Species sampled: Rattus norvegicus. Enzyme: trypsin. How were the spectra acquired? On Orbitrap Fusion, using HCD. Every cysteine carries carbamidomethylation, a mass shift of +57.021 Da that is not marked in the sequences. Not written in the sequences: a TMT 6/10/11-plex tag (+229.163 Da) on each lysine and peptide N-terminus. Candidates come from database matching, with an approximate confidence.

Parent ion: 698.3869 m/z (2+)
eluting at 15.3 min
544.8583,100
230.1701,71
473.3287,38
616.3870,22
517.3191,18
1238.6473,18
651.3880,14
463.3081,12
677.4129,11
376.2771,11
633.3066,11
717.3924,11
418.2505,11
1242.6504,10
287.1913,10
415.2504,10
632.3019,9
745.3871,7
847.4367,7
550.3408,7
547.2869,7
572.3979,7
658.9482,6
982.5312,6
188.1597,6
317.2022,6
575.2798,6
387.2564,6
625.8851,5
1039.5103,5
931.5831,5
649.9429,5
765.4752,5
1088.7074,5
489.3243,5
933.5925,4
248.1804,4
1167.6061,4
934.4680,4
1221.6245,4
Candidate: GQCGITSSK, 0.99
Bonds covered: 8 of 8
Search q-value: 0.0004
Protein match: Tetraspanin (Tspan3, F7F5Z9)
Position in protein: 2-10
Observed mass: 1394.759 Da
Annotation: 376.2771 y1+; 463.3081 y2+; 550.3408 y3+; 651.3880 y4+; 287.1913 b1+; 415.2504 b2+; 575.2798 b3+; 632.3019 b4+; 745.3871 b5+; 387.2564 a2+; 547.2869 a3+; 717.3924 a5+; 230.1701 tag ion